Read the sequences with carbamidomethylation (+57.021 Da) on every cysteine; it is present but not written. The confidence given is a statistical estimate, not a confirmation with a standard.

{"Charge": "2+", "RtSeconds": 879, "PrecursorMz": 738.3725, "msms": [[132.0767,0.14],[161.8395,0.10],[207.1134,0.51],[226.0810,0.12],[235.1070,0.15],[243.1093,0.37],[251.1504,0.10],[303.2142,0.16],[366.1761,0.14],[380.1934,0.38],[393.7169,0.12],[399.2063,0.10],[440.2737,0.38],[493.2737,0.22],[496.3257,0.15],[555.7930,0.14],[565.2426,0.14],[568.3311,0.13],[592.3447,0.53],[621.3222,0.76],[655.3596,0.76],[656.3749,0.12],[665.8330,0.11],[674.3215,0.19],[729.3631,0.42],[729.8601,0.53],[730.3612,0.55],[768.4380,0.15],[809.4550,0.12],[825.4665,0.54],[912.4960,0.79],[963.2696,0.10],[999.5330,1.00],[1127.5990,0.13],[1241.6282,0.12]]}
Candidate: SFNQSSGLSQHRK
Estimated probability: 0.99
Other candidates: none
Modified residues: none | Molecular formula: C61H98N22O21 | Theoretical neutral mass: 1474.7277 Da | Intensity explained: 73%
Peak annotations:
  207.1134 a2
  235.1070 b2
  243.1093 internal NQ
  303.2142 y2
  440.2737 y3
  555.7930 y10-NH3^2
  568.3311 y4
  621.3222 y11^2
  655.3596 y5
  729.3631 precursor-H2O^2
  729.8601 precursor-NH3^2
  730.3612 precursor-NH3^2+i
  768.4380 y6
  825.4665 y7
  912.4960 y8
  999.5330 y9
  1127.5990 y10
  1241.6282 y11

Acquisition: The origin of the sample is Homo sapiens. Protease for the digest: trypsin. For these spectra the fragmentation method was HCD.